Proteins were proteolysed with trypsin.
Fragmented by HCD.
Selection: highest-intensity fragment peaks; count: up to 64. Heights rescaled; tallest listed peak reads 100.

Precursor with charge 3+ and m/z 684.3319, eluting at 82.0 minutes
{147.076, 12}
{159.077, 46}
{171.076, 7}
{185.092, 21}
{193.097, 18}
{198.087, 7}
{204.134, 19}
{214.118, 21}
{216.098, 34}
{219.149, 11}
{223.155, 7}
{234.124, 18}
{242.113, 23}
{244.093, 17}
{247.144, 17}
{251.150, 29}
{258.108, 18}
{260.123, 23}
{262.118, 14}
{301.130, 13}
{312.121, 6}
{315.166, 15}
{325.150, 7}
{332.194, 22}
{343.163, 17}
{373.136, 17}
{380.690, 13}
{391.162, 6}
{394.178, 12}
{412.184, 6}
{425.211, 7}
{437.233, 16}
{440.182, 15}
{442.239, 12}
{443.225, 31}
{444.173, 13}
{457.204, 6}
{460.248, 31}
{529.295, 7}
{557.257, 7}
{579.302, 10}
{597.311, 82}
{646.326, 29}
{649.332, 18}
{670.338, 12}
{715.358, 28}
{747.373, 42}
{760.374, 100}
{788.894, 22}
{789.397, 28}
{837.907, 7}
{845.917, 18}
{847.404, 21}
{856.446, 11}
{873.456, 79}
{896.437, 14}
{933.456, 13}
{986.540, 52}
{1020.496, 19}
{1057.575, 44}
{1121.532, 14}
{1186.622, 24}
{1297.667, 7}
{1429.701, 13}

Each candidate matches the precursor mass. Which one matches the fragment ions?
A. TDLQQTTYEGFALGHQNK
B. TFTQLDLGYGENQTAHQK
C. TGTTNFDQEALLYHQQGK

Selected: C, TGTTNFDQEALLYHQQGK. Ion types: b and y; matched: 0 for A, 0 for B and 19 for C.

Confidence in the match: 0.99
Ion assignments: 159.08 is b2, 198.09 is internal-TN-H2O, 204.13 is y2, 216.10 is internal-TN, 234.12 is internal-NF-CO, 242.11 is b3-H2O, 244.09 is internal-DQ, 258.11 is internal-QE, 260.12 is b3, 262.12 is internal-NF, 301.13 is internal-YH, 315.17 is y3-NH3, 332.19 is y3, 343.16 is b4-H2O, 373.14 is internal-DQE, 380.69 is y6²⁺, 391.16 is internal-FDQ, 437.23 is y7²⁺, 442.24 is y4-H2O, 443.23 is y4-NH3, 444.17 is internal-DQEA, 457.20 is b5-H2O, 460.25 is y4, 529.30 is y9²⁺, 597.31 is y5, 649.33 is y11-NH3²⁺, 715.36 is y12²⁺, 760.37 is y6, 788.89 is y13²⁺, 789.40 is y13²⁺ M+1, 845.92 is y14²⁺, 873.46 is y7, 896.44 is y15²⁺, 986.54 is y8, 1057.58 is y9, 1186.62 is y10, 1297.67 is y11-NH3, 1429.70 is y12